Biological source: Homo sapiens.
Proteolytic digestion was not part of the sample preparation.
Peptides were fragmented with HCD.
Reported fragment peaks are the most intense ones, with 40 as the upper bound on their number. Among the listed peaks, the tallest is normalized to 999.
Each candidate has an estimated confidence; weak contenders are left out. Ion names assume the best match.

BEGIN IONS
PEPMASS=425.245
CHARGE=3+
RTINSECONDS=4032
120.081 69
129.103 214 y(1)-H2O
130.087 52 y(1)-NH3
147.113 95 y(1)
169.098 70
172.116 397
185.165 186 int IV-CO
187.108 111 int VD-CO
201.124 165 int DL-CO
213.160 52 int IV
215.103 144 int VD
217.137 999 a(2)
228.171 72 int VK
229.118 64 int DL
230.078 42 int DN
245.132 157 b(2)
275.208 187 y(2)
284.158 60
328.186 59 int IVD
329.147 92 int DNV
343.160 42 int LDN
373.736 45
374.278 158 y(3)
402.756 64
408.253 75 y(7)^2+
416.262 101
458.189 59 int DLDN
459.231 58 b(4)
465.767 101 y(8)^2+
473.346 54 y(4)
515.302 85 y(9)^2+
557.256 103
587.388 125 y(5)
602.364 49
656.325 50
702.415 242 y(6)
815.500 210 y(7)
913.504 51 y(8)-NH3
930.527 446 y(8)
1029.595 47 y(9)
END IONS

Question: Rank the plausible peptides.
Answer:
#1 MIVDLDNVVKK [high]